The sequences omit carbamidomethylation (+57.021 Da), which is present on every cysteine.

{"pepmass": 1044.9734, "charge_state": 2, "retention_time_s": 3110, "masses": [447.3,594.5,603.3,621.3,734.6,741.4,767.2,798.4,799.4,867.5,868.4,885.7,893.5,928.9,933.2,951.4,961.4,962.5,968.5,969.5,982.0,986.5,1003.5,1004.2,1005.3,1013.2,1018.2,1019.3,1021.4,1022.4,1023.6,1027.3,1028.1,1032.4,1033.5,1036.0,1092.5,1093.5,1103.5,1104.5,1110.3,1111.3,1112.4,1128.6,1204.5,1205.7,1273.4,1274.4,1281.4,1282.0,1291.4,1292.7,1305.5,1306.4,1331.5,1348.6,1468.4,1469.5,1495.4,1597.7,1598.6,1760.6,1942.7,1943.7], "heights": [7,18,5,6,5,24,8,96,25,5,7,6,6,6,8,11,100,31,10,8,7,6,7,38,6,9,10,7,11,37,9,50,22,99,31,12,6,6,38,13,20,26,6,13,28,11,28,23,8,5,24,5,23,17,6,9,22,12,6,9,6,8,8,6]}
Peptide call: QSLYEYTTAAYGFM(+15.99)NWK (prob. 0.99)
Modifications: oxidation on M14 | Molecular formula: C97H133N21O29S | Precursor mass error: +1.1 ppm | Matched intensity: 73% | Backbone bonds with an ion: 12 of 16 | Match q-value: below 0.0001
Interpreted peaks:
ion	m/z
y3 +NWK	447.3
y4 +M(+15.99)	594.5
y5 +F	741.4
y6 +G	798.4
y7 +Y	961.4
y8 +A	1032.4
y9 +A	1103.5
y10 +T	1204.5
y11 +T	1305.5
y12 +Y	1468.4
y13 +E	1597.7
y14 +Y	1760.6
b5	621.3
b8 +YTT	986.5
b10 +AA	1128.6
b11 +Y	1291.4
b12 +G	1348.6
b5-H2O	603.3
b6-NH3	767.2
b7-H2O	867.5
b7-NH3	868.4
b8-H2O	968.5
b10-H2O	1110.3
b10-NH3	1111.3
b11-H2O	1273.4
b12-NH3	1331.5
precursor-H2O++	1036.0
y6 13C	799.4
y7 13C	962.5
y8 13C	1033.5
y9 13C	1104.5
b10-NH3 13C	1112.4
y10 13C	1205.7
b11-H2O 13C	1274.4
y11 13C	1306.4
y12 13C	1469.5
y13 13C	1598.6

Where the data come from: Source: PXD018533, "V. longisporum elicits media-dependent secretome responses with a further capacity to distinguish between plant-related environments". Species of origin: Verticillium longisporum. Supernatant proteins precipitated with TCA/acetone, separated by 12% SDS-PAGE, lanes cut into ten slices, in-gel trypsin digestion; C18 PepMap nano-LC with LTQ Velos Pro MS/MS; Proteome Discoverer Sequest/Mascot search, spectral counting. Sample details: strain: Vl43; material: culture supernatant (exoproteome); medium: simulated xylem medium; time: 4 days in test medium after 4 days pre-culture. The proteins had been digested by trypsin. The instrument in this experiment was LTQ Orbitrap Velos; ions were fragmented by CID. The fragment scans are low resolution (about ±0.5 m/z).